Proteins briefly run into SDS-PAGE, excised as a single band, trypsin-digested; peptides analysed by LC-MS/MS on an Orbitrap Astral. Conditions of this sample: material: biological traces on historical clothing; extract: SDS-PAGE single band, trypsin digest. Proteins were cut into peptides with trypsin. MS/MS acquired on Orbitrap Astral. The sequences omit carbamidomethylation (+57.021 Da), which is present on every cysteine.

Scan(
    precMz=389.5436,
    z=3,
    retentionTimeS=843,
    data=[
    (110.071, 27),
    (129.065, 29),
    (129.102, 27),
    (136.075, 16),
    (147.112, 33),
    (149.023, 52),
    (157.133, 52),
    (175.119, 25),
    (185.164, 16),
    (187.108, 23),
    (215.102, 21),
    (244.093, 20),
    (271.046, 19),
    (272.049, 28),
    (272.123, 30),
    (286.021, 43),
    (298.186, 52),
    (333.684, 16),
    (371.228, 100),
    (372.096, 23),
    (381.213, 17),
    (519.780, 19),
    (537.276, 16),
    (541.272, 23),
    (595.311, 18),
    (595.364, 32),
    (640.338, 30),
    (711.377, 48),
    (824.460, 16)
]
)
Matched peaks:
- 147.112: y1 +K
- 541.272: y5
- 640.338: y6 +V
- 711.377: y7 +A
- 824.460: y8 +I
- 519.780: y10²⁺ +DV
- 129.065: b2 +AG
- 244.093: b3 +D
- 129.102: y1-H2O
- 272.123: internal-GDV
- 110.071: immonium H
Proposed sequence: AGDVIAVHEGAK, 0.99
PTMs: none | Elemental formula: C50H83N15O17 | Calculated monoisotopic mass: 1165.6091 Da | Precursor mass error: -0.1 ppm | Intensity explained: 35%